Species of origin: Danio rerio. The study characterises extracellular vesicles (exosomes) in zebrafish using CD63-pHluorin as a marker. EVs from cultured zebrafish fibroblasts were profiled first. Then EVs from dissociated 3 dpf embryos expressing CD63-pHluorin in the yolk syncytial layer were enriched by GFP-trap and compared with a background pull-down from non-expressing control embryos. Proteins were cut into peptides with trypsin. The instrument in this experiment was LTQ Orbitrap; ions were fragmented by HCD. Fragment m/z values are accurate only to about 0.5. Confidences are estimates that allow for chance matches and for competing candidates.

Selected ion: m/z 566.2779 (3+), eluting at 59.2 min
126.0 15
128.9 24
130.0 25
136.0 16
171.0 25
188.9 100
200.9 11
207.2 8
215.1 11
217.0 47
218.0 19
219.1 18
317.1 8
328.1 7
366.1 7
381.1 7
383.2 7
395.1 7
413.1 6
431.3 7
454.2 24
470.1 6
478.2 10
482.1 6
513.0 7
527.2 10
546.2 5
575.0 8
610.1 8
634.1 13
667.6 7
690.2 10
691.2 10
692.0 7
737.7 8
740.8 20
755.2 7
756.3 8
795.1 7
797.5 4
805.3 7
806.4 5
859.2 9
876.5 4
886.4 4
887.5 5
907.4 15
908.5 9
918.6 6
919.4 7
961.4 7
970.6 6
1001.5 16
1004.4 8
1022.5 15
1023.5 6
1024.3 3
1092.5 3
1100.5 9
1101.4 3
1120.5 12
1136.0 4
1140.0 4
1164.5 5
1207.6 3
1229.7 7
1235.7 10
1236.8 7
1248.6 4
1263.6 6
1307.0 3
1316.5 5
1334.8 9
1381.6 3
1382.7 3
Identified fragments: 381.1 -> y3 +YAK | 907.4 -> y7 | 454.2 -> y7++ | 1022.5 -> y8 +D | 634.1 -> y10++ +ML | 1381.6 -> y11 +D | 691.2 -> y11++ | 805.3 -> y13++ +EV | 217.0 -> b2 +SE | 1316.5 -> b11 | 128.9 -> y1-H2O | 130.0 -> y1-NH3 | 200.9 -> y2-NH3 | 413.1 -> b4-H2O | 188.9 -> a2 | 740.8 -> y12++ or b12++ | 136.0 -> imm Y | 908.5 -> y7 isotope | 1023.5 -> y8 isotope | 1382.7 -> y11 isotope
Suggested sequence: SEVDMLDIRQEYAK (prob. 0.99)
Molecular formula: C72H117N19O26S | Calculated mass: 1695.8138 Da | Mass error: -1.1 ppm | Intensity explained: 46% | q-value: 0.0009 | Source protein: Annexin (anxa11a, B8A4V2) | Precursor neutral mass: 1695.812 Da